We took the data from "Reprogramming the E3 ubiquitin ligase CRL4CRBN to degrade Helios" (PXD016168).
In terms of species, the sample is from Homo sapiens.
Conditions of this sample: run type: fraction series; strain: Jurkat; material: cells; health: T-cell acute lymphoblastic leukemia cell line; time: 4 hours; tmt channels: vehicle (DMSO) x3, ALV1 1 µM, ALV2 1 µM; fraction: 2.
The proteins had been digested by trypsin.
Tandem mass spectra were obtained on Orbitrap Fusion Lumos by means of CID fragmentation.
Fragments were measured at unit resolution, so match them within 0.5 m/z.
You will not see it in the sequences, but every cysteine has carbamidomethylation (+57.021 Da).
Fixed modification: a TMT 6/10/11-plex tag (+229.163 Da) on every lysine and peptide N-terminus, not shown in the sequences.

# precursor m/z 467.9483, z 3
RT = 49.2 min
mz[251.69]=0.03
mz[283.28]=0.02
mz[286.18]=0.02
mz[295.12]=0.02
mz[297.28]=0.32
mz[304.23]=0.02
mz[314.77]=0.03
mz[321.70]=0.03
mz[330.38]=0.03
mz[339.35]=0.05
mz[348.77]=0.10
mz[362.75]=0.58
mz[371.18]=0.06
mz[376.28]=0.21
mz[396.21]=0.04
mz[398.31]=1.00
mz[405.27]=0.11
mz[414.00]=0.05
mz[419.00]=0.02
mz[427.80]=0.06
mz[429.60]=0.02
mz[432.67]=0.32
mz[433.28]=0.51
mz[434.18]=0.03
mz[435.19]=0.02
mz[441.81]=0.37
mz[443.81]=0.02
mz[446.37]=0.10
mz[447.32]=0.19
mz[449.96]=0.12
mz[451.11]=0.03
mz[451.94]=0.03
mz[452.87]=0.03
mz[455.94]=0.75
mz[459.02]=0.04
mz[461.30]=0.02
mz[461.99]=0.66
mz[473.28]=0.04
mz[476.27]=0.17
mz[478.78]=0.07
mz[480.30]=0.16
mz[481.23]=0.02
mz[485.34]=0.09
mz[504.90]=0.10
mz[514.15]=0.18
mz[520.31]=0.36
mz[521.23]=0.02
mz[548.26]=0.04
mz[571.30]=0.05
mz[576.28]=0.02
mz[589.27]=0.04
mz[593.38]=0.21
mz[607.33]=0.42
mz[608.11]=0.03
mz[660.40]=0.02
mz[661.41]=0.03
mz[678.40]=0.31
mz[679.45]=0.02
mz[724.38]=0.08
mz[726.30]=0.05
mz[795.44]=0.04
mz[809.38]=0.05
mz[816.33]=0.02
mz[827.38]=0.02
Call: LHLMASSGK (prob. 0.99)
PTMs: only the fixed ones
Molecular formula: C56[13C]8H110N14[15N]2O16S
Precursor error: +1.1 ppm
Backbone bonds with an ion: 7 of 8
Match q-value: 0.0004
Organism: Homo sapiens
Residues whose order the peaks leave open: L1-H2
Marked peaks: 376.28 = y1, 433.28 = y2, 520.31 = y3, 607.33 = y4, 304.23 = y4++, 678.40 = y5, 809.38 = y6, 405.27 = y6++, 480.30 = b2, 593.38 = b3, 297.28 = b3++, 724.38 = b4, 362.75 = b4++, 795.44 = b5, 398.31 = b5++, 441.81 = b6++, 485.34 = b7++, 514.15 = b8++, 476.27 = b7-H2O++, 504.90 = b8-H2O++, 434.18 = y2 iso1, 481.23 = b2 iso1, 679.45 = y5 iso1